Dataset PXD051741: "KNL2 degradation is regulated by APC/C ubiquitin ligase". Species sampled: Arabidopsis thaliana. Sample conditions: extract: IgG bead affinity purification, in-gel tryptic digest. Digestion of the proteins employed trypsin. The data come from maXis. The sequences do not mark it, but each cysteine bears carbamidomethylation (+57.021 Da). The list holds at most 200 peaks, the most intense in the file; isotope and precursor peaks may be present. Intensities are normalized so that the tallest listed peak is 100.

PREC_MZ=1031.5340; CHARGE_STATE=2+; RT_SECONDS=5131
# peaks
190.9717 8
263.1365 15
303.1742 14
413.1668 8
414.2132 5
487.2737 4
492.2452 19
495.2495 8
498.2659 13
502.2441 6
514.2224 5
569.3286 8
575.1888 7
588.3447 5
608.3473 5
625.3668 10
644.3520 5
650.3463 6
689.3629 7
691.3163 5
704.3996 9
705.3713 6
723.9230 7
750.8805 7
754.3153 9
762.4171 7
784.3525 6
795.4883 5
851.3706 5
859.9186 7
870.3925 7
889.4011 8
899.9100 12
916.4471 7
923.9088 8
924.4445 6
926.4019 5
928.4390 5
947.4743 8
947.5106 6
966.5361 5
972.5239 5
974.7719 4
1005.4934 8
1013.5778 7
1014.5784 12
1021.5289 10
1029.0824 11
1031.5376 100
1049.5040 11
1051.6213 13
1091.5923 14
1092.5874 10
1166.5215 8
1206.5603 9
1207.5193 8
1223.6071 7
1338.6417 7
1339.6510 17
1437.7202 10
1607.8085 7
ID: ILGGNGLVDEFWGLVDVMK [highly likely, 90%]
Chemical formula: C95H148N22O27S; Calculated monoisotopic mass: 2061.0605 Da; Precursor mass error: -3.4 ppm; Share of listed intensity explained: 32%; Cleavages seen: 7 of 18
Peak labels:
492.2452 → y4
495.2495 → b6-17
608.3473 → b7-17
625.3668 → b7
704.3996 → y6
947.5106 → y8
1031.5376 → p(2+)
1223.6071 → y10
1338.6417 → y11
1437.7202 → y12
1607.8085 → y14